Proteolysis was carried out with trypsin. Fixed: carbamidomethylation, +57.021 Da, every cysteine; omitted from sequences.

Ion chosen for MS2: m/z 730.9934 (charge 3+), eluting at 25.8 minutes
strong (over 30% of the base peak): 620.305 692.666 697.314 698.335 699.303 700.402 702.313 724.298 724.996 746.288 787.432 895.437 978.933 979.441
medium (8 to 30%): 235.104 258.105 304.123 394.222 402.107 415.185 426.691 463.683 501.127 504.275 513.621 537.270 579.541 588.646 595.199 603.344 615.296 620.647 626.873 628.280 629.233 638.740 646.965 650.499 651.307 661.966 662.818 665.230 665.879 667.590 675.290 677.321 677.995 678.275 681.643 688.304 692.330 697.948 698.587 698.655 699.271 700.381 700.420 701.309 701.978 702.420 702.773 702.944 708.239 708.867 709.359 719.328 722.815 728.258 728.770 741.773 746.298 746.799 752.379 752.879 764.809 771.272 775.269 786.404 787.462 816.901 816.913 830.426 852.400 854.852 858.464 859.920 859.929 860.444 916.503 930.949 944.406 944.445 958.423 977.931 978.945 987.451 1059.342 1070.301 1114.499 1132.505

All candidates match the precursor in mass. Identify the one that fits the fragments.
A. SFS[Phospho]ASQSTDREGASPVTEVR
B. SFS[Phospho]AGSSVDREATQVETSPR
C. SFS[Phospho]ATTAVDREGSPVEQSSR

A.

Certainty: 85%
Alternative assignments: S[Phospho]FSASQSTDREGASPVTEVR (confidence 10%)
Peak annotations under the best match: 235.104 is b2 | 304.123 is b3-H3PO4 | 394.222 is y7^2+ | 402.107 is b3 | 504.275 is y4 | 603.344 is y5 | 638.740 is b11^2+ | 697.314 is b14-H3PO4^2+ | 698.335 is precursor-H3PO4^3+ | 700.402 is y6 | 701.978 is y19^3+ | 702.313 is y19^3+ isotope | 702.773 is b13^2+ | 708.867 is y13^2+ | 724.996 is precursor-H2O^3+ | 746.288 is b14^2+ | 752.379 is y14^2+ | 775.269 is b7 | 787.432 is y7 | 858.464 is y8 | 859.920 is y16^2+ | 895.437 is y17^2+ | 978.933 is y18^2+ | 979.441 is y18^2+ isotope